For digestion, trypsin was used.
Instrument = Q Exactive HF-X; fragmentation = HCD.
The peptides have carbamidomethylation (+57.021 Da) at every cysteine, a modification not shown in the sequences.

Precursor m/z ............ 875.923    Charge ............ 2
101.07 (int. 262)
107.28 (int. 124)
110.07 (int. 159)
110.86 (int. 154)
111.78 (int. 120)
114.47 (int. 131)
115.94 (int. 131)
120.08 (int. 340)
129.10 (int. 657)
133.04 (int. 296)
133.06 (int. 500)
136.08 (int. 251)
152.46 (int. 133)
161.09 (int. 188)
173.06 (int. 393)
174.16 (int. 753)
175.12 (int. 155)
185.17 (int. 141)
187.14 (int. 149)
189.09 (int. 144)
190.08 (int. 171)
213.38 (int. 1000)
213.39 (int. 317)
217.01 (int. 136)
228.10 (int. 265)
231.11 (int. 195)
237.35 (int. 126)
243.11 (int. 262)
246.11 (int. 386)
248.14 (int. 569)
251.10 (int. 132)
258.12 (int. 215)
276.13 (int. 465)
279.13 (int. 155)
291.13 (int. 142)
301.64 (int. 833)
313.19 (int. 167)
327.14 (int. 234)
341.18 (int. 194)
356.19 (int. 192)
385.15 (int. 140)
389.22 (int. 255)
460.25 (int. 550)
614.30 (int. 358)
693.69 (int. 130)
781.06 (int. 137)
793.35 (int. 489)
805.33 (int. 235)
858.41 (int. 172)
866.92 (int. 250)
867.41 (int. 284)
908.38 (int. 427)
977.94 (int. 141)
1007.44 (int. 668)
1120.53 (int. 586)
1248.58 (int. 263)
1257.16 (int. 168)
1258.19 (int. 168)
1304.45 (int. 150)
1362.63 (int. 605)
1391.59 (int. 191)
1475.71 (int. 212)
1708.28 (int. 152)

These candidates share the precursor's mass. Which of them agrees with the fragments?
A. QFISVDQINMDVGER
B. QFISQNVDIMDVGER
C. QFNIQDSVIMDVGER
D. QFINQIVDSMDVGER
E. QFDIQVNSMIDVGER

The answer is D.

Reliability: 0.99
Peak identities: {"101.07": "a1", "120.08": "immonium F", "175.12": "y1", "248.14": "a2", "258.12": "b2-H2O", "276.13": "b2", "356.19": "int. INQ", "389.22": "b3", "460.25": "y4", "614.30": "b5-NH3", "793.35": "y7", "866.92": "prec-H2O^2+", "867.41": "prec-NH3^2+", "908.38": "y8", "1007.44": "y9", "1120.53": "y10", "1248.58": "y11", "1362.63": "y12", "1475.71": "y13"}